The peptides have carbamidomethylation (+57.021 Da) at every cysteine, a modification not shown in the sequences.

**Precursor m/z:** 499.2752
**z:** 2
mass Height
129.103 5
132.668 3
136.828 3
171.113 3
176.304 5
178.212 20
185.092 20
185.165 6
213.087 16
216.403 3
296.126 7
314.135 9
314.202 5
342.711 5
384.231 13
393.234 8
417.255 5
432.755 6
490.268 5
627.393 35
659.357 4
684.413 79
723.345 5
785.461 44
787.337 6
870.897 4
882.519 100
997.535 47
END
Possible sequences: {"DPTGPLNRK": "99%"}
Chemical formula: C42H72N14O14 | Monoisotopic mass: 996.5352 Da | Intensity explained: 87% | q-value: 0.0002 | Observed mass: 996.536 Da | Residues the ladder does not order: P5-L6, N7-K9
Fragment annotation:
129.103 → y1-18
185.092 → a2
213.087 → b2
296.126 → b3-18
314.135 → b3
314.202 → y5(2+)
342.711 → y6(2+)
384.231 → y7-18(2+)
393.234 → y7(2+)
417.255 → y3
432.755 → y8-18(2+)
490.268 → precursor-18(2+)
627.393 → y5
684.413 → y6
785.461 → y7
882.519 → y8
997.535 → precursor

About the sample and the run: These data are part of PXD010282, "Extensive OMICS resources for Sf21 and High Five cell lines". Organisms in this study: Spodoptera frugiperda and Trichoplusia ni. Recorded for this sample: strain: High Five; material: cells; extract: tryptic peptides, high pH reversed-phase prefractionated; method: MaxQuant Andromeda peak list, HCD FTMS. Digestion protease: trypsin. Note that fragments of known charge are reported as if singly charged.